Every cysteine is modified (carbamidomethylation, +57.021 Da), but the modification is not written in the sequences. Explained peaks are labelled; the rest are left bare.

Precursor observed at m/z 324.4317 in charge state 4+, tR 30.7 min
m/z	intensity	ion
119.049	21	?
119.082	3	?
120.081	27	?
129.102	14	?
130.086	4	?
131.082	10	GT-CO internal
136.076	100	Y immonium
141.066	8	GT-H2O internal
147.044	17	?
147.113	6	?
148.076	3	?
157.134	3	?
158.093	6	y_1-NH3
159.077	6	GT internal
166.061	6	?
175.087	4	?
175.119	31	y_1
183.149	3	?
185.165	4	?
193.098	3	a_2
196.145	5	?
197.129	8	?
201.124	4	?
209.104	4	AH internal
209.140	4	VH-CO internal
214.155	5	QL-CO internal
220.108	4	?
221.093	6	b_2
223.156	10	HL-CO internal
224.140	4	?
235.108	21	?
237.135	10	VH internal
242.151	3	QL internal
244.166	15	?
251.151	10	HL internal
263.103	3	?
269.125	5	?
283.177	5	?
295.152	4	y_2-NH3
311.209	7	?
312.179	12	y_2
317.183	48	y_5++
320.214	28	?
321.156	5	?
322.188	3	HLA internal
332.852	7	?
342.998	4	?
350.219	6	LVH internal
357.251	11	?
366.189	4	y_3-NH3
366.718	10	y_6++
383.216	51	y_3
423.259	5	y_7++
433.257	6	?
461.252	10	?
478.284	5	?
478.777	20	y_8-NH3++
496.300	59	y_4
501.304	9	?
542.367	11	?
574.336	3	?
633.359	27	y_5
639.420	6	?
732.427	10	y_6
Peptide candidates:
1. YGTQLVHLAHR (very high)
Modified residues: none | Chemical formula: C58H91N19O15 | Share of listed intensity explained: 61% | Residues whose order the peaks leave open: Y1-G2, T3-Q4

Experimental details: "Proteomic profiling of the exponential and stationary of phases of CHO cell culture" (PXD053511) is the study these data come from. Biological source: Cricetulus griseus. A non-antibody-producing CHO-K1GS cell line was grown in shake flasks to compare the proteome of exponential and stationary growth phases. Cells were harvested at 96 h (exponential, n = 4 flasks) and at 168 h (stationary, n = 4 flasks) after seeding. The digest was prepared with trypsin. Setup: Orbitrap Eclipse, HCD.